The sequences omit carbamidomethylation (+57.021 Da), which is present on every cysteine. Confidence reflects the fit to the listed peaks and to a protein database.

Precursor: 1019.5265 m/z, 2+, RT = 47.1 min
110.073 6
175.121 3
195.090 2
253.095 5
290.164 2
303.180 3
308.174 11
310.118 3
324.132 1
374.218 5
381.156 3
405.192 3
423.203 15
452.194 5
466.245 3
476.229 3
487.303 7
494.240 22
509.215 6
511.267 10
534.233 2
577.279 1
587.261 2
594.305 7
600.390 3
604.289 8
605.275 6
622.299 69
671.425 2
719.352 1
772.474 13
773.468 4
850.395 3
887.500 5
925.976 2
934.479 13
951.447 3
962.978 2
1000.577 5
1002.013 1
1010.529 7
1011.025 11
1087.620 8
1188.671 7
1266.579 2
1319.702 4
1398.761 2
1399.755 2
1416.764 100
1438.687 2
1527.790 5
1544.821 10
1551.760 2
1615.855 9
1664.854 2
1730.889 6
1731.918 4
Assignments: y13 at 1416.764, b6 at 622.299, b5 at 494.240, b4 at 423.203, y17^2 at 934.479, y7 at 772.474, precursor-NH3^2 at 1011.025, b3 at 308.174, y14 at 1544.821, y15 at 1615.855, y10 at 1087.620, b6-H2O at 604.289, y11 at 1188.671, a6 at 594.305, y4 at 487.303, precursor-H2O^2 at 1010.529, y16 at 1730.889, imm H at 110.073, b6-NH3 at 605.275, int. HD at 253.095, int. HDAQ at 452.194, y14-NH3 at 1527.790, y3 at 374.218, y9 at 1000.577, y8 at 887.500, y12 at 1319.702, y1 at 175.121, a5 at 466.245, b8 at 850.395, int. GHD at 310.118, b4-H2O at 405.192, b9 at 951.447, y5 at 600.390, int. GHDA at 381.156, b9^2 at 476.229, y2 at 303.180, y13-H2O isotope at 1399.755, b12 at 1266.579, y6 at 671.425, b15 at 1551.760, b3-H2O at 290.164, int. GH at 195.090, b14 at 1438.687, y13-H2O at 1398.761, b16 at 1664.854, int. HDA at 324.132, b7 at 719.352
Possible identities:
  LGHDAQPMTSLDTAILAQR - near certain, 99%
Chemical formula: C86H144N26O29S
Monoisotopic mass: 2037.0313 Da
Precursor mass error: +3.5 ppm
Explained intensity: 93%
Bonds covered: 17 of 18
Organism: Homo sapiens
Measured neutral mass: 2037.038 Da
Order not fixed by the main ion series: L1-G2

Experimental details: The sample originates from Homo sapiens. Protein digestion was performed with trypsin. Fragmentation type: HCD.